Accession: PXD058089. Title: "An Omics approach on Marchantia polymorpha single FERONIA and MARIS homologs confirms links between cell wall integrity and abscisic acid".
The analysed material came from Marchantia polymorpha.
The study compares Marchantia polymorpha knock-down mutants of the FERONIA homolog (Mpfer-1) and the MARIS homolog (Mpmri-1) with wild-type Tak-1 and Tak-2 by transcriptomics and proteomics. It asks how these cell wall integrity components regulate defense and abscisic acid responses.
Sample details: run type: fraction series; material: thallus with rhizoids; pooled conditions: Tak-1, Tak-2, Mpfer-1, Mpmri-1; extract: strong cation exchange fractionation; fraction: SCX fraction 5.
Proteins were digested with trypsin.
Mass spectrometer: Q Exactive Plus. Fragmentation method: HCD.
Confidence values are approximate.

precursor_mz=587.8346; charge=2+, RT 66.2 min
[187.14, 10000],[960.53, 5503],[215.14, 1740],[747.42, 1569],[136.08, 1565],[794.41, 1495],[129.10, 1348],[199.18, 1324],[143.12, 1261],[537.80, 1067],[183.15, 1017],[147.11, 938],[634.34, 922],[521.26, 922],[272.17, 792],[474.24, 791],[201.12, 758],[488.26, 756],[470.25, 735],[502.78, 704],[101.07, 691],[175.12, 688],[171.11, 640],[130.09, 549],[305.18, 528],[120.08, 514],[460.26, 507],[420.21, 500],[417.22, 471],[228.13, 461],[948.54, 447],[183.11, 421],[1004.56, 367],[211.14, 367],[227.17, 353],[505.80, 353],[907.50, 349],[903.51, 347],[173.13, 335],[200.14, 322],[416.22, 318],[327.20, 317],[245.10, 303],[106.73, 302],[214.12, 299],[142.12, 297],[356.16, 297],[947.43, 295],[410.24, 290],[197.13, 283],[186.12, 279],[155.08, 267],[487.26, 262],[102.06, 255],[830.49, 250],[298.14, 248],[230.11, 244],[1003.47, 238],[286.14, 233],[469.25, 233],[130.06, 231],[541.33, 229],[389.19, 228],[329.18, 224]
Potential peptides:
1. TIGGVLLTDSAK	90%
Modifications: none
Elemental formula: C51H91N13O18
Theoretical neutral mass: 1173.6605 Da
Precursor error: -5.0 ppm
Matched intensity: 62%
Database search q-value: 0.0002
Organism: Marchantia polymorpha
Measured neutral mass: 1173.655 Da
Marked peaks: {"129.10": "y1-H2O", "130.09": "y1-NH3", "143.12": "internal IG-CO", "147.11": "y1", "171.11": "internal IG", "187.14": "a2", "197.13": "b2-H2O", "199.18": "internal LL-CO", "200.14": "y2-H2O", "201.12": "y2-NH3", "214.12": "internal GGV", "215.14": "b2", "227.17": "internal LL", "228.13": "internal IGG", "305.18": "y3", "327.20": "internal IGGV", "329.18": "b4", "410.24": "b5-H2O", "420.21": "y4", "521.26": "y5", "541.33": "b6", "634.34": "y6", "747.42": "y7", "903.51": "y9", "960.53": "y10"}